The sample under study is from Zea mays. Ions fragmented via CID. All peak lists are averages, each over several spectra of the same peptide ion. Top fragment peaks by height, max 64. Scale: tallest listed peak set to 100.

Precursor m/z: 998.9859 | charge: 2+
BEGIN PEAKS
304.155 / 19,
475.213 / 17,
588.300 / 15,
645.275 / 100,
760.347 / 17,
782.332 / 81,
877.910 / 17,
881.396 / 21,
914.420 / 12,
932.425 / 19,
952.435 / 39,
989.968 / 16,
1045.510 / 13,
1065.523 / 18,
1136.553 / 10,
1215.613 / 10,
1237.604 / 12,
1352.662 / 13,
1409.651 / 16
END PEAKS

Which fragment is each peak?
304.155 -> y2 | 645.275 -> y5 | 782.332 -> y6 | 881.396 -> y7 | 952.435 -> y8 | 1065.523 -> y9 | 1136.553 -> y10 | 1237.604 -> y11 | 1409.651 -> y13 | 877.910 -> y16^2 | 475.213 -> b4 | 588.300 -> b5 | 760.347 -> b7 | 932.425 -> b9 | 1045.510 -> b10 | 1215.613 -> b12 | 1352.662 -> b13 | 914.420 -> b9-H2O | 989.968 -> prec-H2O^2

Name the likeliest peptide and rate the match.
IETMLGDTAIAVHPEDER (confident, 99%)

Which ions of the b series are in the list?
b4, b5, b7, b9, b10, b12 and b13.